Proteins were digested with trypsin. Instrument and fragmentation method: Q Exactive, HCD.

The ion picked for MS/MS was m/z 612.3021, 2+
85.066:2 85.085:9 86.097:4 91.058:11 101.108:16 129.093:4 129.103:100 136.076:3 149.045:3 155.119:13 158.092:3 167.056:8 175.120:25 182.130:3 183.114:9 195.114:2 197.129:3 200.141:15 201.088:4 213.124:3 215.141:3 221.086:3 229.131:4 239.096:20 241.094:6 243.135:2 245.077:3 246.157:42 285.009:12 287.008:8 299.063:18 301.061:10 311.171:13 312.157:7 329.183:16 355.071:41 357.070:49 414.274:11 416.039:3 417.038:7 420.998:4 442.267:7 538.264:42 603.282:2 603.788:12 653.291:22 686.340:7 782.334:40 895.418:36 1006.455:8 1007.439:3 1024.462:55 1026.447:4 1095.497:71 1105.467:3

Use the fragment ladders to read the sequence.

Precursor m/z 612.3021 at 2+ works out to 1222.590 Da neutral mass.

y series, reading in from the C-terminus, initial value water plus a proton (19.018):
y1 175.120: +156.102 = R
y2 246.157: +71.037 = A
y4 538.264: +292.107 = a gap that fits E + Y (order open)
y5 653.291: +115.027 = D
y6 782.334: +129.043 = E
y7 895.418: +113.084 = L/I
y8 1024.462: +129.044 = E
y9 1095.497: +71.035 = A
Taking the last y ion from MH+ leaves 128.10 = K

From a start of one proton (1.007), the b ions read from the N-terminal end:
b2 200.141: +199.134 = a gap that fits A + K (order open)
b3 329.183: +129.042 = E
b4 442.267: +113.084 = L/I
b6 686.340: +244.073 = a gap that fits D + E, or M(+15.99) + P (order open)

So far the sequence reads KAELED[292.107]AR, with masses in place of the unread parts. L = Leu or Ile.

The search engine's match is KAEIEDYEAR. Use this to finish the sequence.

YE weighs 292.106, for the gap of 292.107.
Peptide mass: 1222.583 Da (calculated).

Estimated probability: 99%
Peak annotations: 86.097 is imm L/I, 101.108 is a1, 136.076 is imm Y, 158.092 is y1-NH3, 175.120 is y1, 182.130 is b2-H2O, 183.114 is b2-NH3, 200.141 is b2, 201.088 is internal-AE, 215.141 is internal-EI-CO, 229.131 is y2-NH3, 243.135 is internal-EI, 245.077 is internal-ED, 246.157 is y2, 311.171 is b3-H2O, 312.157 is b3-NH3, 329.183 is b3, 414.274 is a4, 442.267 is b4, 538.264 is y4, 603.788 is precursor-NH3²⁺, 653.291 is y5, 686.340 is b6, 782.334 is y6, 895.418 is y7, 1006.455 is y8-H2O, 1007.439 is y8-NH3, 1024.462 is y8, 1095.497 is y9